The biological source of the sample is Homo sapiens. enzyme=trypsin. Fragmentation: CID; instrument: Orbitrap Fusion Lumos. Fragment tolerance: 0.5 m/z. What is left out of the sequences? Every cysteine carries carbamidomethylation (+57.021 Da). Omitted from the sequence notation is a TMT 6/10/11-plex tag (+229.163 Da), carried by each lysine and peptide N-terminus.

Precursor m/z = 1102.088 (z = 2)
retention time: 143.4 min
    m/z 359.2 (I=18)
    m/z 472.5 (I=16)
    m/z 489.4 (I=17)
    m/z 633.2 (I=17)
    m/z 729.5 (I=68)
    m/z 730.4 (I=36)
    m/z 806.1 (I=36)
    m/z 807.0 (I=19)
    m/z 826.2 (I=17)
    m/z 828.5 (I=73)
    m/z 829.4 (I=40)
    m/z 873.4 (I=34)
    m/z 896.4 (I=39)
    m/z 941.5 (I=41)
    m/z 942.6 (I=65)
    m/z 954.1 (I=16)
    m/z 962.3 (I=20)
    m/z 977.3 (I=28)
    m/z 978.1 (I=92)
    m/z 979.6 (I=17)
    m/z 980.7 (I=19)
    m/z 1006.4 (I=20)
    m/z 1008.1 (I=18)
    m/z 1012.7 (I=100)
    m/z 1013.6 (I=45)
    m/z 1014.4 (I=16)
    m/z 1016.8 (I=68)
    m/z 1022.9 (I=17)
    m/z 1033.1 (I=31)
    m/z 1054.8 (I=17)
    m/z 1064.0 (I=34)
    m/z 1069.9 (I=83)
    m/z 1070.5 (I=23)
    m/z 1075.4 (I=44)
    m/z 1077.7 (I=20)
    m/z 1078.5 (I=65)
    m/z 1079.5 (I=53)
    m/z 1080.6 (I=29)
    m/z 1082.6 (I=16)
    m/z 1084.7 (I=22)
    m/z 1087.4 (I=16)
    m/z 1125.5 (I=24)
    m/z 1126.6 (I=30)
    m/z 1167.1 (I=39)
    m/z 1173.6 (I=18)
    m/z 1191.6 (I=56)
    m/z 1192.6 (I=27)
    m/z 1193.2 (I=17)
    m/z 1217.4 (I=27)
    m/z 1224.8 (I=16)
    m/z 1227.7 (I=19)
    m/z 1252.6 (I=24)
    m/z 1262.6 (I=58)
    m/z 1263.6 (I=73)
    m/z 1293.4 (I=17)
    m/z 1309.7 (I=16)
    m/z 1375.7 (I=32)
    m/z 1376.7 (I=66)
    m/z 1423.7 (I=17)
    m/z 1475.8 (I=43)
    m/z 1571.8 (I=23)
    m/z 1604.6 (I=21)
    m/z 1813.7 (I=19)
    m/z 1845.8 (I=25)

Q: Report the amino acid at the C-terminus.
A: R, that is, arginine.

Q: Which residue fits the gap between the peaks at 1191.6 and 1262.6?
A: The gap equals 71.0 and corresponds to alanine (A), which has a residue mass of 71.0.

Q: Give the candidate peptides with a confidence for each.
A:
1) ELQEVIALTSQELEESR: 99%

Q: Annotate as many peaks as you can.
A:
ion	m/z
y(5)	633.2
y(8)²⁺	489.4
y(9)	1078.5
y(10)	1191.6
y(11)	1262.6
y(12)	1375.7
b(1)	359.2
b(4)	729.5
b(5)	828.5
b(6)	941.5
b(7)	1012.7
b(8)	1125.5
y(7)-NH3	873.4
y(10)-H2O	1173.6
b(4) 13C	730.4
b(5) 13C	829.4
b(7) 13C	1013.6
y(9) 13C	1079.5
y(10) 13C	1192.6

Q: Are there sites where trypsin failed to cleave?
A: No site was missed.